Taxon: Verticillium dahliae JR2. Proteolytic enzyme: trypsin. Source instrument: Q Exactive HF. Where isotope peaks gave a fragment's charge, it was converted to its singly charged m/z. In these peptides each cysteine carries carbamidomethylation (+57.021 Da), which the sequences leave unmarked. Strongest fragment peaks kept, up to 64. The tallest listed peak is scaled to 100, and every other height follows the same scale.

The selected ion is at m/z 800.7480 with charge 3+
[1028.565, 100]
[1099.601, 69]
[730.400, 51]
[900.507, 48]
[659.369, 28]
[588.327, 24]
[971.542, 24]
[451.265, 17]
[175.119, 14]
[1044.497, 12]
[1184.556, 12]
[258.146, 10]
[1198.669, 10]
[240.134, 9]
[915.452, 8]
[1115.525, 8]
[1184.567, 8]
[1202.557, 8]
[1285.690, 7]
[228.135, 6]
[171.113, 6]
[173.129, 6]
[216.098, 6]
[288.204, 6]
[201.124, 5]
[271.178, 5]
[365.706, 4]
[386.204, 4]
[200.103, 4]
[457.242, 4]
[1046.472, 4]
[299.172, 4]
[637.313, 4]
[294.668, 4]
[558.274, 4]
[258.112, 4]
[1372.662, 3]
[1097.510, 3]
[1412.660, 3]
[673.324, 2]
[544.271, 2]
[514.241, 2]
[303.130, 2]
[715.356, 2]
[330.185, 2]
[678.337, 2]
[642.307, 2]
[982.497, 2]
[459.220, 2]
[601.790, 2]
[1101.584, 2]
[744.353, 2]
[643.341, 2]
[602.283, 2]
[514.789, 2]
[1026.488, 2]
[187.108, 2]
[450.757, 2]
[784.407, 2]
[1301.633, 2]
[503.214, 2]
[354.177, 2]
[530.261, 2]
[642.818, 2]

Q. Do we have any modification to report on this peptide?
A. No, nothing to report.

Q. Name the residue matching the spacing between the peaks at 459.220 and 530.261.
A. A difference of 71.041 is observed; it matches alanine (A), residue mass 71.037.

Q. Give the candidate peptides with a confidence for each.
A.
1) GVTNSAEKQEASVAGAVAAAHYIR (prob. 0.99)

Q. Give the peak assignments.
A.
y1 +R	175.119
y2 +I	288.204
y3 +Y	451.265
y4 +H	588.327
y4++	294.668
y5 +A	659.369
y5++	330.185
y6 +A	730.400
y6++	365.706
y8 +VA	900.507
y8++	450.757
y9 +A	971.542
y10 +G	1028.565
y10++	514.789
y11 +A	1099.601
y12 +V	1198.669
y13 +S	1285.690
b3 +GVT	258.146
b5 +NS	459.220
b6 +A	530.261
b9 +EKQ	915.452
b10 +E	1044.497
b11 +A	1115.525
b11++	558.274
b12 +S	1202.557
b12++	601.790
b13 +V	1301.633
b14 +A	1372.662
b15++ +G	715.356
y2-NH3	271.178
y7-NH3	784.407
b3-H2O	240.134
b4-H2O	354.177
b10-H2O	1026.488
b10-NH3++	514.241
b11-H2O	1097.510
b12-H2O	1184.556
b13-H2O++	642.307
b15-NH3	1412.660
int. VA	171.113
int. VT-CO	173.129
int. SV	187.108
int. AGA	200.103
int. VT	201.124
int. TN	216.098
int. VAG	228.135
int. VAGA	299.172
int. TNS	303.130
int. EKQ	386.204
int. AEKQ	457.242

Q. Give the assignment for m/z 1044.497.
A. Assignment for m/z 1044.497: b10, i.e. the first 10 residues (GVTNSAEKQE), charge 1+.

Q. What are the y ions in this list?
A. y1, y2, y3, y4, y5, y6, y8, y9, y10, y11, y12 and y13.

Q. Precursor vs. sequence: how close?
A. Error +1.2 ppm vs. calculated m/z 800.7471.

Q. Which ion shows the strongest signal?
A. The peak at m/z 1028.565 is y10: the last 10 residues (GAVAAAHYIR), charge 1+.